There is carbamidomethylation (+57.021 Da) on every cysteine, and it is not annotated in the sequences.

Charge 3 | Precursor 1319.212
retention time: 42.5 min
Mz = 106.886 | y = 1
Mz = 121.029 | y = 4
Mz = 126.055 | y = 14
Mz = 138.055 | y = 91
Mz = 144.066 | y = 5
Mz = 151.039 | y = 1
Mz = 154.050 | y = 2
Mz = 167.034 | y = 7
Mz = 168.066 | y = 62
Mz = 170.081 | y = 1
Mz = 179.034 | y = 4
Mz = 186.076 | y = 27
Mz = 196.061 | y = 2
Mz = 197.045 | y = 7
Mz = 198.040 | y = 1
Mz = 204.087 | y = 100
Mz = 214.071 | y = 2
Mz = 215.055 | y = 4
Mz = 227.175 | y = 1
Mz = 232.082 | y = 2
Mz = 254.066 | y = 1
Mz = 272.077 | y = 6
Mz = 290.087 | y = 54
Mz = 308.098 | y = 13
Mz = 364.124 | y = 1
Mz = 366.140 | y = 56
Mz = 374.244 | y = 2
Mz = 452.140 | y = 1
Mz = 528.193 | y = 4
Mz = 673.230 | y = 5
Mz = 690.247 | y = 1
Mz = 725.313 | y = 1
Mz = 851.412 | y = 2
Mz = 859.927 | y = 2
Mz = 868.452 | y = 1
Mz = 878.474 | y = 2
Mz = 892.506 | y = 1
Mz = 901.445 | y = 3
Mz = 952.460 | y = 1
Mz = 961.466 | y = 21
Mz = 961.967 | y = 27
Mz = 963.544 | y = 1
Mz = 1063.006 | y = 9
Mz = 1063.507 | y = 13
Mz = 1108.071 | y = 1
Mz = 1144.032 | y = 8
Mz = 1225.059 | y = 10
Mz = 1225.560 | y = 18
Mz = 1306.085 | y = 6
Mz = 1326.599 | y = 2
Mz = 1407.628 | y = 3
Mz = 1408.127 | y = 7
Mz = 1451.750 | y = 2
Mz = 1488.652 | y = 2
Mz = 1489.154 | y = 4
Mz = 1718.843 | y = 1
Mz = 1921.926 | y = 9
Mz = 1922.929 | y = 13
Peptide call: LLFVGPQHAGN(+2236.76)YSCR [high, 90%]
PTMs: an N-glycan of composition HexNAc4Hex5NeuGc2 on N11; Theoretical neutral mass: 3954.5981 Da; Backbone bonds with an ion: 4 of 14; Species: Mus musculus
Peak labels: HexNAc fragment 138.06, HexNAc fragment 144.07, HexNAc-2H2O 168.07, HexNAc-H2O 186.08, HexNAc 204.09, b2 227.18, NeuGc-H2O 290.09, NeuGc 308.10, HexHexNAc 366.14, b3 374.24, Hex2HexNAc 528.19, Y0(2+) 859.93, b8 892.51, Y1(2+) 961.47, Y1(2+) M+1 961.97, b9 963.54, Y2(2+) 1063.01, Y2(2+) M+1 1063.51, Y3(2+) 1144.03, Y4(2+) 1225.06, Y4(2+) M+1 1225.56, Y5(2+) 1306.09, Y0 1718.84, Y1 1921.93, Y1 M+1 1922.93

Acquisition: Taxonomy: Mus musculus. Proteins from plasma digested with trypsin, peptides fractionated offline (Dionex Ultimate 3000), separated by Easy-nLC 1200 and measured on Orbitrap Exploris 480 or Q Exactive HF; DDA library runs, DIA for samples. Conditions of this sample: material: blood plasma. Digested with trypsin. Fragmentation method: HCD.